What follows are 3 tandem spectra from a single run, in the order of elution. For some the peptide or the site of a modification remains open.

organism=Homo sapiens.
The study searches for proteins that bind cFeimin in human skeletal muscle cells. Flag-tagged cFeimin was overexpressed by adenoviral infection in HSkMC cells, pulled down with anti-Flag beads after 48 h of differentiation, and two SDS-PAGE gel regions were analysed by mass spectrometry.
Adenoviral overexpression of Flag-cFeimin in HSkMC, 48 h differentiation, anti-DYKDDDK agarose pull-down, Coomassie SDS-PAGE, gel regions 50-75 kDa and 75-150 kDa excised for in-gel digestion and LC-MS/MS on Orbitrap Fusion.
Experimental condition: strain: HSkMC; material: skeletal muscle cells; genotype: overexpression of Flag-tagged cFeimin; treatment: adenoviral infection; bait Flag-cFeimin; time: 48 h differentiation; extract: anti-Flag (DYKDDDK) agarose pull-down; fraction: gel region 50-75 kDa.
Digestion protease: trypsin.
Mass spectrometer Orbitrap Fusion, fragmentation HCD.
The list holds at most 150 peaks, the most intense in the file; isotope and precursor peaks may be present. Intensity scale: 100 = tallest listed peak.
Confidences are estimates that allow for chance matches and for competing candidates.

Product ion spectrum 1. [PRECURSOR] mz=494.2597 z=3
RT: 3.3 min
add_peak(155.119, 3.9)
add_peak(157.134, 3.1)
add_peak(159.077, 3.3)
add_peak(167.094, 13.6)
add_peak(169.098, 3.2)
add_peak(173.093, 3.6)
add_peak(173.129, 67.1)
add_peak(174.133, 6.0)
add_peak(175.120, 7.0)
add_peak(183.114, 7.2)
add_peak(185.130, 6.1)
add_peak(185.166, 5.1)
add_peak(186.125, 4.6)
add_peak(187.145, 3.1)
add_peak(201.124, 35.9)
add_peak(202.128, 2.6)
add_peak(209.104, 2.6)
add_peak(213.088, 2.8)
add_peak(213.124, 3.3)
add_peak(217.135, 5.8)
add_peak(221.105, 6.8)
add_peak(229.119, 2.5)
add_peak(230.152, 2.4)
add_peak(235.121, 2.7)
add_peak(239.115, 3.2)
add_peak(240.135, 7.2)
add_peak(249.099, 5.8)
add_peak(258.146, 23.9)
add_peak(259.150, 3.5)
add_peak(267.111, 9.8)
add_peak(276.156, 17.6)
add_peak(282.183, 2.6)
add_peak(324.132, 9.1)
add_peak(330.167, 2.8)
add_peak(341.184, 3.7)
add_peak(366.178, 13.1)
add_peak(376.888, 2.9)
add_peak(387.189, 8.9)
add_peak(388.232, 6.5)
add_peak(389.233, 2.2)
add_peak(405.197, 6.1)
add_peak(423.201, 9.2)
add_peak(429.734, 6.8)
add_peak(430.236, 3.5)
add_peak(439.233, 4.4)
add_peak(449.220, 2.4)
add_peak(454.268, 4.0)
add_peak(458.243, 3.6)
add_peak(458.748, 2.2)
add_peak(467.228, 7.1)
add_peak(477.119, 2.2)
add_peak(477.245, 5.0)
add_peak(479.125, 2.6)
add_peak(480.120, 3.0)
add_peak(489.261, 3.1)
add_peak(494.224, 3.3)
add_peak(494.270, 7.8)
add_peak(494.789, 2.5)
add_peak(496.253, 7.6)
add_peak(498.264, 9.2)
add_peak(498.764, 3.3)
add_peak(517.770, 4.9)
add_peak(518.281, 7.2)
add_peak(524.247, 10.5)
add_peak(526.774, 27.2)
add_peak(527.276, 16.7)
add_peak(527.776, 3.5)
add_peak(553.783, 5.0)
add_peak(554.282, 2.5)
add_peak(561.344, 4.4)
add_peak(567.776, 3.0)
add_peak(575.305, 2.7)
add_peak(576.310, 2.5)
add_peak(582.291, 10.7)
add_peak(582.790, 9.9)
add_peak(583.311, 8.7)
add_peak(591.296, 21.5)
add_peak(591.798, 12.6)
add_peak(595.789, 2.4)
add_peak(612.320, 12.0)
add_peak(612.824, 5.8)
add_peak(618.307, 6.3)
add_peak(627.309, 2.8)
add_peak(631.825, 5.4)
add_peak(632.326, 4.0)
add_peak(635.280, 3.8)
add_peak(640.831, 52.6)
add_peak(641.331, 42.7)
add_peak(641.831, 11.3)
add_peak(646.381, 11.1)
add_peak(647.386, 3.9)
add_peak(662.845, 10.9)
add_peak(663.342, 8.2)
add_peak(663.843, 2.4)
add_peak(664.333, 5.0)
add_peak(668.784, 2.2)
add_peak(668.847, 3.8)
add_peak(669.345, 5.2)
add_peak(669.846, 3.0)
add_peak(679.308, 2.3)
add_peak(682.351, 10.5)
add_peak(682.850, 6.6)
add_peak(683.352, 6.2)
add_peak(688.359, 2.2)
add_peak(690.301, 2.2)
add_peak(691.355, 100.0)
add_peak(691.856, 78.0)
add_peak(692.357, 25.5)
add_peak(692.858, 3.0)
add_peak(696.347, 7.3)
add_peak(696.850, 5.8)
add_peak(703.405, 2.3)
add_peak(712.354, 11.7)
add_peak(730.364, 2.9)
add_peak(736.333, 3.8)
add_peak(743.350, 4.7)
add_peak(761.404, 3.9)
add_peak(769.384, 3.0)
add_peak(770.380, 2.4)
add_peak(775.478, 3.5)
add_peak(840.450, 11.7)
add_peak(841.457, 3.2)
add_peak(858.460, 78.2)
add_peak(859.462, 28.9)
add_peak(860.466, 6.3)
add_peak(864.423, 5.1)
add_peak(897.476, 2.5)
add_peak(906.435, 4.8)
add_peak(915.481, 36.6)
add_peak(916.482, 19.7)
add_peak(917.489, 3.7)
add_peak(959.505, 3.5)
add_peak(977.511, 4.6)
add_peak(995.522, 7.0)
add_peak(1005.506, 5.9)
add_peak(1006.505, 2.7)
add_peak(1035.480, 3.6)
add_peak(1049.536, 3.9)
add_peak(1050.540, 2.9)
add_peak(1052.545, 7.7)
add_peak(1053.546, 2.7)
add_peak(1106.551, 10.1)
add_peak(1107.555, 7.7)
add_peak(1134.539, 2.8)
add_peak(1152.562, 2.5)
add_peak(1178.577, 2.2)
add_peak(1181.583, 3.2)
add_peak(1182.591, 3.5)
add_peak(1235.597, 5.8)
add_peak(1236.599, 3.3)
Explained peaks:
  173.129 a2
  174.133 a2 iso1
  183.114 b2-H2O
  201.124 b2
  202.128 b2 iso1
  213.088 PD internal
  229.119 VE internal
  258.146 y2-H2O
  259.150 y2-H2O iso1
  276.156 y2
  282.183 b3-H2O
  324.132 EH(cam) internal
  330.167 TVE internal
  341.184 PDK internal
  387.189 y3-H2O
  405.197 y3
  423.201 VEH(cam) internal
  429.734 y7^2
  430.236 y7^2 iso1
  454.268 PDKL internal
  517.770 y8-H2O^2
  518.281 y4
  524.247 TVEH(cam) internal
  526.774 y8^2
  527.276 y8^2 iso1
  527.776 y8^2 iso2
  582.291 y9-H2O^2
  582.790 y9-H2O^2 iso1
  583.311 PDKLE internal
  591.296 y9^2
  591.798 y9^2 iso1
  631.825 y10-H2O^2
  632.326 y10-H2O^2 iso1
  640.831 y10^2
  641.331 y10^2 iso1
  641.831 y10^2 iso2
  646.381 y5
  647.386 y5 iso1
  682.351 y11-H2O^2
  682.850 y11-H2O^2 iso1
  683.352 y11-H2O^2 iso2
  691.355 y11^2
  691.856 y11^2 iso1
  692.357 y11^2 iso2
  692.858 y11^2 iso3
  712.354 PDKLEE internal
  761.404 y6
  840.450 y7-H2O
  841.457 y7-H2O iso1
  858.460 y7
  859.462 y7 iso1
  860.466 y7 iso2
  1052.545 y8
  1053.546 y8 iso1
  1181.583 y9
  1182.591 y9 iso1
First choice: VTVEH(cam)PDKLEEK
Reliability: tentative, 55%
Runners-up: VTVE(cam)HPDKLEEK [speculative, 15%]
Localization is not certain.

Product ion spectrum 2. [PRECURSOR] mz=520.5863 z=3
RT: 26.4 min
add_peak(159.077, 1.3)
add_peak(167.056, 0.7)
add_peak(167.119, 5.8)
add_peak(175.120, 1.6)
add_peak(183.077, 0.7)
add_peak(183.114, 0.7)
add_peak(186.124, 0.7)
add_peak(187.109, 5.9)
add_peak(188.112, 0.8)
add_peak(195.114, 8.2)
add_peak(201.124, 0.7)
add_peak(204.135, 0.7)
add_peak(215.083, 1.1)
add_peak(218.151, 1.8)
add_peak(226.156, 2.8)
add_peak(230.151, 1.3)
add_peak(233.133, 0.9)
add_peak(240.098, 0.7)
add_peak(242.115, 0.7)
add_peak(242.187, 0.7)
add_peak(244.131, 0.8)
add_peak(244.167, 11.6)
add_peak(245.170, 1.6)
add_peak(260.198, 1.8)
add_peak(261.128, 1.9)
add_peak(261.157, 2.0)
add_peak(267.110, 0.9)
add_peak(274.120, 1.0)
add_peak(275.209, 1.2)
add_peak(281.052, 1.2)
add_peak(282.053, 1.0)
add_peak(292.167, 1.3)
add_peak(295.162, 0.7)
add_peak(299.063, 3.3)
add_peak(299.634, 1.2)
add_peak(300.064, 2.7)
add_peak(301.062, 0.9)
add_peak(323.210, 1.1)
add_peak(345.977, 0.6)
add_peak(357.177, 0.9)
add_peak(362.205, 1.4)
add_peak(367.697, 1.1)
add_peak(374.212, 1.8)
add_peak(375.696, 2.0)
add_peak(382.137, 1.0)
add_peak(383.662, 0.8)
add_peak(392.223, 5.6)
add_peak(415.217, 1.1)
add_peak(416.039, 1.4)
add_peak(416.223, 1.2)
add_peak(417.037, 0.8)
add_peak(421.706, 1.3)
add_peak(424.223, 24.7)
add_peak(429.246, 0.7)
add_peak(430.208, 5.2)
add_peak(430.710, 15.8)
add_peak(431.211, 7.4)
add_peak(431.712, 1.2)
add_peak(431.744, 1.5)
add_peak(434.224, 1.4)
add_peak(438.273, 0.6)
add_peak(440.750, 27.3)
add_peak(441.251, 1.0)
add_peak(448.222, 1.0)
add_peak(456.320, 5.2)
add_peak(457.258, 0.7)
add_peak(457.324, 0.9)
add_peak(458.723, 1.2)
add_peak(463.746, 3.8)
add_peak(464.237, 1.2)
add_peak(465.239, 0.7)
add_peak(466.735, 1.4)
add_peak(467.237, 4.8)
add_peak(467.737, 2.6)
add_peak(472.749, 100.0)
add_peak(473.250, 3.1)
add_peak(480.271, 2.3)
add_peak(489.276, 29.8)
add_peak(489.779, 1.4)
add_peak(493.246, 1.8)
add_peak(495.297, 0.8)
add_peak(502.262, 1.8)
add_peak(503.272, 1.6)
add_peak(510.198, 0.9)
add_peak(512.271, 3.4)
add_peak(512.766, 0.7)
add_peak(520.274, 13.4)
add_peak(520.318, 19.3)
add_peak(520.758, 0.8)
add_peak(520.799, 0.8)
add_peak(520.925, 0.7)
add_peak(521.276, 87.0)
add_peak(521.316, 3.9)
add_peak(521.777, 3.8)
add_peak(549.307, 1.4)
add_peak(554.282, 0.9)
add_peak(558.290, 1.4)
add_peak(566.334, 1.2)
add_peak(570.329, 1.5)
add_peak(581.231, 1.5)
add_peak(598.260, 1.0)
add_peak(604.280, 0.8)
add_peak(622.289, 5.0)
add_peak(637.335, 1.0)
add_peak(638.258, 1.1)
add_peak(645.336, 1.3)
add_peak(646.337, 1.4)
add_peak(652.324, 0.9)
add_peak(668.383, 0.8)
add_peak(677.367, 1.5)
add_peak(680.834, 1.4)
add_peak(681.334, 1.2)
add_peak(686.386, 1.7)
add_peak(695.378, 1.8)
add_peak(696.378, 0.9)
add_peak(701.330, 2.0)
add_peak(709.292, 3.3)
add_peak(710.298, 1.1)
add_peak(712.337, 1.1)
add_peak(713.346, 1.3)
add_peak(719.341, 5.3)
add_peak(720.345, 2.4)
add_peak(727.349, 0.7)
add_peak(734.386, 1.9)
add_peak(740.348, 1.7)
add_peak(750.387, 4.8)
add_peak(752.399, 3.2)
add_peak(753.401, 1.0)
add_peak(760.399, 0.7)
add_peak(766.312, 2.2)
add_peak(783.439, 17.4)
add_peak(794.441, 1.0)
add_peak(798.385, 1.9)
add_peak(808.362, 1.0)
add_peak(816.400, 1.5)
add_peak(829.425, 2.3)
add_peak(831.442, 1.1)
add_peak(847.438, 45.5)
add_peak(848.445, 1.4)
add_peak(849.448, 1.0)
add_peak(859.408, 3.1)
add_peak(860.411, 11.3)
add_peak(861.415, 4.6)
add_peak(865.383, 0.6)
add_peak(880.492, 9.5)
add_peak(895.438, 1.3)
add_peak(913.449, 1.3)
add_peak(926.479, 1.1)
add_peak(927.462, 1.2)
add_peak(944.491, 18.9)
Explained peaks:
  183.077 b2-NH3
  275.209 y2
  383.662 b6^2
  438.273 y3
  549.307 y4-NH3
  566.334 y4
  638.258 b5
  677.367 y5-H2O
  680.834 y10^2
  681.334 y10^2 iso1
  695.378 y5
  696.378 y5 iso1
  766.312 b6
  794.441 y6
  865.383 b7
First choice: AQH(cam)EDQVEQYKK
Reliability: speculative, 15%
Runners-up: AQHEDQVE(cam)QYKK [speculative, 15%]; AQHE(cam)DQVEQYKK [speculative, 5%]
Localization is not certain.

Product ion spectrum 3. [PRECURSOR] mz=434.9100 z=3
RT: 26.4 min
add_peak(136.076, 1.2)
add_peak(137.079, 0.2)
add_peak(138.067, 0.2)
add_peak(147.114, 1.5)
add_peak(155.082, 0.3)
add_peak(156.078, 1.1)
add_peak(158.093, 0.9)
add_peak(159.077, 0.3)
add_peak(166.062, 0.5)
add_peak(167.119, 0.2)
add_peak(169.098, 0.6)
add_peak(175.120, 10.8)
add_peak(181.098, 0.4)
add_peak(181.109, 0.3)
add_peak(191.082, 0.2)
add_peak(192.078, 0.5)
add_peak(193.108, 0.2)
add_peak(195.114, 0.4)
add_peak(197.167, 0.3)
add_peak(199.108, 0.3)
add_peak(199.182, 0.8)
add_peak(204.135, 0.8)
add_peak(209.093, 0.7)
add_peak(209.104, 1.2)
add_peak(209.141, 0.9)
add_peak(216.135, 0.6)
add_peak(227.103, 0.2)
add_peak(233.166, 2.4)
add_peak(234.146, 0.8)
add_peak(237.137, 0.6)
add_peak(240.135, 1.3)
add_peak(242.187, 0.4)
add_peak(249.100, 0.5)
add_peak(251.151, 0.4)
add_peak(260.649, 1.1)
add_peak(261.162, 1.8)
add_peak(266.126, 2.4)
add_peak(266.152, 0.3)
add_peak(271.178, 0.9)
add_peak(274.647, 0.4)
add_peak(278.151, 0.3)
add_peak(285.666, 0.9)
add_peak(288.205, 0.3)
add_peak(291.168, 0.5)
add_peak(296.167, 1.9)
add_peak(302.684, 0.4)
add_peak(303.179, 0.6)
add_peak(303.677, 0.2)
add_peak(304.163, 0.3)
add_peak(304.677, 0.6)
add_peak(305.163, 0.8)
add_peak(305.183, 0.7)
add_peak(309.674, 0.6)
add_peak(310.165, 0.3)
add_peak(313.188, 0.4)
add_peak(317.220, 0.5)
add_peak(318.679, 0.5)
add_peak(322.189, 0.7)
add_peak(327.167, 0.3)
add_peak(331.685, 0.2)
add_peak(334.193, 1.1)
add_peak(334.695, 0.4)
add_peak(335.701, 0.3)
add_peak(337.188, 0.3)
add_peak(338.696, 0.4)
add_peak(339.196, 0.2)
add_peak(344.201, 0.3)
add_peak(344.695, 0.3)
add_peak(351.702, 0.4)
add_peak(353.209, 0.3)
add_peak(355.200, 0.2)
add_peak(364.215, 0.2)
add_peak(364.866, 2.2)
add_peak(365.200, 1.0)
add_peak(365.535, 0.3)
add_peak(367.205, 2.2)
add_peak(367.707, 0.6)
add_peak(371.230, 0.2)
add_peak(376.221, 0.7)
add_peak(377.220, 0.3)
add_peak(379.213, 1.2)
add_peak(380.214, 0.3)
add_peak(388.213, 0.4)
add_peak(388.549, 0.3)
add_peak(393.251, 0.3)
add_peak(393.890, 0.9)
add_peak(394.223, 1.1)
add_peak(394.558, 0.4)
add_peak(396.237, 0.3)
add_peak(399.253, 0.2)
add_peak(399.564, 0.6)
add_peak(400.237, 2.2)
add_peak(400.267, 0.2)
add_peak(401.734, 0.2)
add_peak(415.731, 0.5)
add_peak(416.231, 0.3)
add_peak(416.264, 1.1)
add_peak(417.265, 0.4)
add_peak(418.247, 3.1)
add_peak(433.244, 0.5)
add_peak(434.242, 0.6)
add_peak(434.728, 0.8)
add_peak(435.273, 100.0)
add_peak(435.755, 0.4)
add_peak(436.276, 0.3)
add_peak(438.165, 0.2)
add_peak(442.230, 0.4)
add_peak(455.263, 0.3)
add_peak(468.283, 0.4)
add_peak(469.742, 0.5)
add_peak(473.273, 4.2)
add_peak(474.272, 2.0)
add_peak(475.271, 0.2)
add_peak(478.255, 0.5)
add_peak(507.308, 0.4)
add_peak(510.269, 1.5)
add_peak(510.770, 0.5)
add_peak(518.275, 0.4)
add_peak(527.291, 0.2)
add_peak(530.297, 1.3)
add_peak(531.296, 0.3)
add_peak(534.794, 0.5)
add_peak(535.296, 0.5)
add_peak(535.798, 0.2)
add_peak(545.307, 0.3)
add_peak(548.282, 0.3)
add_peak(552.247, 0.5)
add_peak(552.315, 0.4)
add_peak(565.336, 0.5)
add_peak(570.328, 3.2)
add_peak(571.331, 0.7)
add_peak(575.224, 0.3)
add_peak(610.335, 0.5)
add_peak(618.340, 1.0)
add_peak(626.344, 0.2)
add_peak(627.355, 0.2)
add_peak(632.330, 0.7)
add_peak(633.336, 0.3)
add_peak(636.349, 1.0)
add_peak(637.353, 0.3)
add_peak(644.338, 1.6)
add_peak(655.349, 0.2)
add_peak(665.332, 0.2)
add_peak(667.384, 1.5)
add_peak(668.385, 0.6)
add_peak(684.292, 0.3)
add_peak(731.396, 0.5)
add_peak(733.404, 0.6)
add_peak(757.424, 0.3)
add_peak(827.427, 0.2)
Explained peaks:
  147.114 y1
  216.135 y2-H2O
  234.146 y2
  240.135 PAA internal
  266.126 b2
  266.152 PPA internal
  285.666 y6^2
  305.183 y3
  309.674 b5-H2O^2
  310.165 b5-NH3^2
  318.679 b5^2
  327.167 PAAS internal
  334.193 y7^2
  334.695 y7^2 iso1
  337.188 PPAA internal
  355.200 KEP internal
  367.205 b6^2
  367.707 b6^2 iso1
  371.230 LKE internal
  376.221 y4
  379.213 b3
  380.214 b3 iso1
  415.731 b7^2
  416.231 b7^2 iso1
  434.242 PPPAA internal
  455.263 y5-H2O
  468.283 LKEP internal
  473.273 y5
  507.308 b4
  535.296 b10^2
  535.798 b10^2 iso1
  552.315 y6-H2O
  570.328 y6
  571.331 y6 iso1
  618.340 b5-H2O
  636.349 b5
  637.353 b5 iso1
  667.384 y7
  668.385 y7 iso1
  733.404 b6
First choice: AH(cam)LKEPPPAASK
Reliability: tentative, 40%
Runners-up: (cam)-AHLKEPPPAASK [speculative, 25%]; AHLK(cam)EPPPAASK [speculative, 5%]
Localization is not certain.